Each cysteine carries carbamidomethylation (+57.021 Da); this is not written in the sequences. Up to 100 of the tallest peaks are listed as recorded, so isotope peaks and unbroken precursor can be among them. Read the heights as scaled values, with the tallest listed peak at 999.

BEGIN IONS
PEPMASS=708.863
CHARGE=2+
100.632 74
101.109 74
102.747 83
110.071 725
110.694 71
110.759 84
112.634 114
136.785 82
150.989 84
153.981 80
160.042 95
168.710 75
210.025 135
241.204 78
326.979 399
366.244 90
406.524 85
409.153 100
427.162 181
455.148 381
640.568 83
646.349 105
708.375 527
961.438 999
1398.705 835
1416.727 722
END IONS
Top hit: RIDRDDLEATGR 0.60; alternatively none of these 0.40
Measured neutral mass: 1415.711 Da
What each peak is: 1416.727: p, 646.349: y6

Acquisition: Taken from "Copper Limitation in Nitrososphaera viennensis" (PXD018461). Taxon: Nitrososphaera viennensis EN76. The sample: strain: EN76; material: cells; treatment: copper limitation (TETA chelator); time: 13 days; extract: TRIzol protein extract. Digested with trypsin. Instrument = Q Exactive Plus. Peaks come from MaxQuant's processed lists, in which most multiply charged fragments are given as 1+.